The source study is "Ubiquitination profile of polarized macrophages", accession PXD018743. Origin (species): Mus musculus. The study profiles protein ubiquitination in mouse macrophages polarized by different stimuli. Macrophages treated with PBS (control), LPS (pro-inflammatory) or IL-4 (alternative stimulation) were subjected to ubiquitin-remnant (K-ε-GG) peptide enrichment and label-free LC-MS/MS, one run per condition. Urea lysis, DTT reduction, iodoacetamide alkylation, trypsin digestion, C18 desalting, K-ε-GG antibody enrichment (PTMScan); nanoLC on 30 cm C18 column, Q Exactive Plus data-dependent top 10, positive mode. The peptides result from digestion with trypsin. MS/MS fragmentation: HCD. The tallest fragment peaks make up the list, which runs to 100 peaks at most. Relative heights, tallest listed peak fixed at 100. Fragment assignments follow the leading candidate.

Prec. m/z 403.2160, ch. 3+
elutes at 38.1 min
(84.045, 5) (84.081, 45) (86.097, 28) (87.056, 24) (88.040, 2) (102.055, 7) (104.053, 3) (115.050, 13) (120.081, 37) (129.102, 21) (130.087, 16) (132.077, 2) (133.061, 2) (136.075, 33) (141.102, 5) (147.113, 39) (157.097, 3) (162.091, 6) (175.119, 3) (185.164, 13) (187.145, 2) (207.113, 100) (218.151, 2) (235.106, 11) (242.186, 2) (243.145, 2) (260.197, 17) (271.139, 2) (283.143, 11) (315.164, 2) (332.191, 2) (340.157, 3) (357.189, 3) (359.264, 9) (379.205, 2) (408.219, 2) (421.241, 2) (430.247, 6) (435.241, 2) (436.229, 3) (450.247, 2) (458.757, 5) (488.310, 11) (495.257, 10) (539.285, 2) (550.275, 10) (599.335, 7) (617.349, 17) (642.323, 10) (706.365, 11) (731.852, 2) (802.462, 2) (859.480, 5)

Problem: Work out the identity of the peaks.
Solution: 147.113 (y1 +K), 260.197 (y2 +L), 359.264 (y3 +V), 488.310 (y4 +E), 617.349 (y5 +E), 859.480 (y6 +K[+114.0429]), 430.247 (y6^2), 235.106 (b2 +SF), 129.102 (y1-H2O), 130.087 (y1-NH3), 242.186 (y2-H2O), 599.335 (y5-H2O), 421.241 (y6-H2O^2), 207.113 (a2), 357.189 (internal NK[+114.0429]), 84.045 (imm. E-H2O), 84.081 (imm. K-NH3), 86.097 (imm. L/I), 87.056 (imm. N), 102.055 (imm. E), 120.081 (imm. F)

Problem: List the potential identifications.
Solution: SFNK[+114.0429]EEVLK (confidence 99%)

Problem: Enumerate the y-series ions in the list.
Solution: y1, y2, y3, y4, y5 and y6.

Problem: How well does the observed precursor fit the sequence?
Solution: By calculation the m/z is 403.2154, which means an error of +1.4 ppm.

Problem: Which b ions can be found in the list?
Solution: b2.

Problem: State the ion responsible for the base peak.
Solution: The ion at m/z 207.113 is a2, corresponding to the first 2 residues (SF), charge 1+, minus CO.